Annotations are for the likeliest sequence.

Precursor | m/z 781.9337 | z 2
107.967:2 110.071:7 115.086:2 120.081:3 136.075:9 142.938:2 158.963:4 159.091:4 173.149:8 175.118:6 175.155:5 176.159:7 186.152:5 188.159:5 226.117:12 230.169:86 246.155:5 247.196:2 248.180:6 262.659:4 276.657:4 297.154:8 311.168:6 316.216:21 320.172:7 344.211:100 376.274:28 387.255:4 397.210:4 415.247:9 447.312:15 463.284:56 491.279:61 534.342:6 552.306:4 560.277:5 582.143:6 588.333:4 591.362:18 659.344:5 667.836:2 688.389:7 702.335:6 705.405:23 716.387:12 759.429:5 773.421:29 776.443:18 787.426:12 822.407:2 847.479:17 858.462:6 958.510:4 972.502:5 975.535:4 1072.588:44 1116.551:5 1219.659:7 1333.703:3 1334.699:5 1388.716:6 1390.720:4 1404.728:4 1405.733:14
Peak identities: y1 = 376.274; y2 = 447.312; y3 = 534.342; y4 = 591.362; y5 = 705.405; y6 = 776.443; y7 = 847.479; y8 = 975.535; y9 = 1072.588; y10 = 1219.659; b1 = 344.211; b2 = 491.279; b3 = 588.333; b4 = 716.387; b5 = 787.426; b6 = 858.462; b7 = 972.502; b9 = 1116.551; y8-NH3 = 958.510; a1 = 316.216; a2 = 463.284; a5 = 759.429; parent-NH3^2 = 773.421; internal PQ = 226.117; internal PQA = 297.154; F immonium = 120.081; cleaved tag = 230.169
Candidates, best first:
1. (tmt)-NFPQAANGSAK(tmt) (very high)
Elemental formula: C63[13C]8H113N17[15N]2O20; Calculated mass: 1561.8618 Da; Precursor error: -5.7 ppm; Matched intensity: 76%; Backbone bonds with an ion: 10 of 10; From protein: Acyl-protein thioesterase 2 (Lypla2, Q9WTL7); Position in protein: 154-164; Taxon: Mus musculus; Neutral mass: 1561.853 Da; Order taken from the database: none

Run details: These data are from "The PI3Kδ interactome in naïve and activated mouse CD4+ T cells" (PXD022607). The sample was prepared from Mus musculus. Sample details: material: CD4+ T cell blasts; extract: streptavidin affinity purification; mixed: p110δ-AviTag vs control pull-down, unstimulated vs TCR-stimulated. For digestion, trypsin was used. Note that the data were acquired on Q Exactive Plus with HCD fragmentation.